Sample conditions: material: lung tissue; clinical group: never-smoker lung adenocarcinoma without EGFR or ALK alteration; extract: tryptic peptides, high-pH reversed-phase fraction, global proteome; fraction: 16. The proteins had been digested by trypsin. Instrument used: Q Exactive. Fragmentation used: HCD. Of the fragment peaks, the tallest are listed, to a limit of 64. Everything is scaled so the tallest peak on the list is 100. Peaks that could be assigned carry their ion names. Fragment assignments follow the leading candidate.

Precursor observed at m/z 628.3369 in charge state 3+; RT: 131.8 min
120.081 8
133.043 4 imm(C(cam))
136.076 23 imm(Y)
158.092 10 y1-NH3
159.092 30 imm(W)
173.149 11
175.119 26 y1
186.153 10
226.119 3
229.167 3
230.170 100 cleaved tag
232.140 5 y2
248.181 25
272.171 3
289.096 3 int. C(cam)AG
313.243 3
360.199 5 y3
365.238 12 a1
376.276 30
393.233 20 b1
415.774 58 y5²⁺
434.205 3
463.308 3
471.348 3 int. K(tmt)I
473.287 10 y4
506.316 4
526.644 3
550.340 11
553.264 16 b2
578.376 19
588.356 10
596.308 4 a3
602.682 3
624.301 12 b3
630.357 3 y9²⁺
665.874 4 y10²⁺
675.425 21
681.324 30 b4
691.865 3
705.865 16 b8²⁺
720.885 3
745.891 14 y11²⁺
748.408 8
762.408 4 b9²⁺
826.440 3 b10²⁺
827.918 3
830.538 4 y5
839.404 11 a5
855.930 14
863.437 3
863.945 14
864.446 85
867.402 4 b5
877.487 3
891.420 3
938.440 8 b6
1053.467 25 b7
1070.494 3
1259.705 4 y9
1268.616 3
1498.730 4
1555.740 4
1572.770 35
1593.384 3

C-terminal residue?
Arginine [R].

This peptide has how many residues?
Residue count: 12.

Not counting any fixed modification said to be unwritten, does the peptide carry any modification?
Modified: yes (a TMT 6/10/11-plex tag on the N-terminus, carbamidomethylation on C2 and a TMT 6/10/11-plex tag on K8).

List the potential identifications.
(tmt)-YC(cam)AGWADK(tmt)IQGR 0.99

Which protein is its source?
Aldehyde dehydrogenase 1A1 (ALDH1A1, P00352), residues 132 to 143.

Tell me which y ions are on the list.
y1, y2, y3, y4, y5, y9, y10 and y11.

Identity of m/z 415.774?
The annotation at m/z 415.774 is y5²⁺, which stands for the last 5 residues (KIQGR), charge 2+.

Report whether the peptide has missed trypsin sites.
After K8; 1 in total.